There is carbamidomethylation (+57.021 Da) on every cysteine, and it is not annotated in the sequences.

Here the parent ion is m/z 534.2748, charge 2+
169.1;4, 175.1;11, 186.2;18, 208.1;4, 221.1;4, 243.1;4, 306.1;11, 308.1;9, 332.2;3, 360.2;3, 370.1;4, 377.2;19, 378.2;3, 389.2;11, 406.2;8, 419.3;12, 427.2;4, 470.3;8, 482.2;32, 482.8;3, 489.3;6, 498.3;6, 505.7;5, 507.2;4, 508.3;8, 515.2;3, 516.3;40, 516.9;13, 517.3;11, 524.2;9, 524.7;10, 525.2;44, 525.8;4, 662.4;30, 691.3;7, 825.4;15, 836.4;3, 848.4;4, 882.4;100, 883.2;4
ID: GKGYEGVTTR
Match confidence: confident
Competing matches: none found
Chemical formula: C45H74N14O16 | Error: -5.3 ppm | Bonds covered: 6 of 9 | Precursor neutral mass: 1066.535 Da | Stretches of unproven order: E5-V7
Ions assigned: 169.1 (b2-NH3); 175.1 (y1); 186.2 (b2); 243.1 (b3); 360.2 (y3-NH3); 377.2 (y3); 389.2 (b4-NH3); 406.2 (b4); 505.7 (y9 2+); 507.2 (a5); 515.2 (y5-H2O); 516.3 (y5-NH3); 525.2 (precursor-H2O 2+); 662.4 (y6); 691.3 (b7); 825.4 (y7); 882.4 (y8)

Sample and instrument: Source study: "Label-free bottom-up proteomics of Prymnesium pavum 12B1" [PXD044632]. Species: Prymnesium parvum. Bottom-up label-free proteomics of the haptophyte alga Prymnesium parvum strain 12B1, aimed at finding tryptic peptides that confirm expression of the putative giant PKZILLA polyketide synthase proteins. One cell pellet was digested and injected three times as technical replicates. Experimental condition: strain: 12B1; material: lyophilized cell pellet; extract: tryptic peptides (urea/SDS lysate). Enzymatic digestion was performed using trypsin. Acquisition details: instrument Orbitrap Fusion, fragmentation CID. Fragment m/z values are accurate only to about 0.5.